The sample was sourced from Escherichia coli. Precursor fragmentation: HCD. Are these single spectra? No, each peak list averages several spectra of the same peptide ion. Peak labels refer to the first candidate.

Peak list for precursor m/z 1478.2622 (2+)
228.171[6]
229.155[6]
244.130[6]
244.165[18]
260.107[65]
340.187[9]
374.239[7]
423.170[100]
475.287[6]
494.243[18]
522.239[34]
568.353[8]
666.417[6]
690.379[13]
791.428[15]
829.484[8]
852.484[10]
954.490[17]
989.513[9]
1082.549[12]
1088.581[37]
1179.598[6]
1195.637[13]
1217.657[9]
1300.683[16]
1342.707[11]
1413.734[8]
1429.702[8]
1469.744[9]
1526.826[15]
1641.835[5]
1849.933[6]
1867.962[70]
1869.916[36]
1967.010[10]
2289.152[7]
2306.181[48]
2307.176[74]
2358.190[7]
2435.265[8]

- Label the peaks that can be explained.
  y4 at 374.239, y5 +T at 475.287, y8 +GGT at 690.379, y9 +T at 791.428, y10 +Y at 954.490, y11 +Q at 1082.549, y12 +L at 1195.637, y13 +F at 1342.707, y14 +A at 1413.734, y15 +L at 1526.826, y16 +D at 1641.835, y18 +PE at 1867.962, y19 +V at 1967.010, y22 +PEL at 2306.181, y23^2 +K at 1217.657, b2 +MQ at 260.107, b3 +Y at 423.170, b4 +V at 522.239, b8 at 989.513, b9 +V at 1088.581, b12 +PED at 1429.702, y18-H2O at 1849.933, y22-NH3 at 2289.152, a4 at 494.243, precursor-NH3^2 at 1469.744, internal VK at 228.171, internal PEL at 340.187, y22 isotope at 2307.176

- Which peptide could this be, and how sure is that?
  {"MQYVKPELVPEDLAFLQYTGGTTGVAK": "near certain"}

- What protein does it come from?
  Long-chain-fatty-acid--CoA ligase (fadD, P69451), residues 196 to 222.